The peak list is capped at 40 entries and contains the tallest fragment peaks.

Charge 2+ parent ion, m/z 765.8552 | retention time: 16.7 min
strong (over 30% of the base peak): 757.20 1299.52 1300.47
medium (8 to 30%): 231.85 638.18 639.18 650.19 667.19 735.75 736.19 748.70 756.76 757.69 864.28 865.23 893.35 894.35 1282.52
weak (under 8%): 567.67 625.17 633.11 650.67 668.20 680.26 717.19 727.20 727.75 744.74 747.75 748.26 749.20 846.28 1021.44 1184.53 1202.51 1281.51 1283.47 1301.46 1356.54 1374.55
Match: PGQNNRPEGAYDGR [99%]
Mods: none | Chemical formula: C62H95N23O23 | Error: -0.8 ppm | Intensity explained: 77% | Bonds covered: 9 of 13 | Measured neutral mass: 1529.696 Da
Peak identities: 231.85 [y2] | 638.18 [y6] | 864.28 [y8] | 567.67 [y10++] | 625.17 [y11++] | 717.19 [y13++] | 667.19 [b6] | 893.35 [b8] | 1021.44 [b10] | 1184.53 [b11] | 1299.52 [b12] | 1356.54 [b13] | 846.28 [y8-H2O] | 650.19 [b6-NH3] | 1281.51 [b12-H2O] | 1282.52 [b12-NH3] | 736.19 [a7] | 756.76 [precursor-H2O++] | 639.18 [y6 13C] | 668.20 [b6 13C] | 865.23 [y8 13C] | 894.35 [b8 13C] | 1283.47 [b12-NH3 13C] | 1300.47 [b12 13C]

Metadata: organism=Rhizobium cf. leguminosarum. The study examines how Rhizobium leguminosarum metabolises sulfoquinovose by comparing whole-cell proteomes of cultures grown with and without sulfoquinovose. Five biological replicates per growth condition were analysed by label-free quantification. The sample: material: whole cell lysate; treatment: sulfoquinovose. The protein sample was treated with trypsin for digestion. MS instrument: LTQ Orbitrap Elite | fragmentation: CID. Fragment tolerance: 0.5 m/z.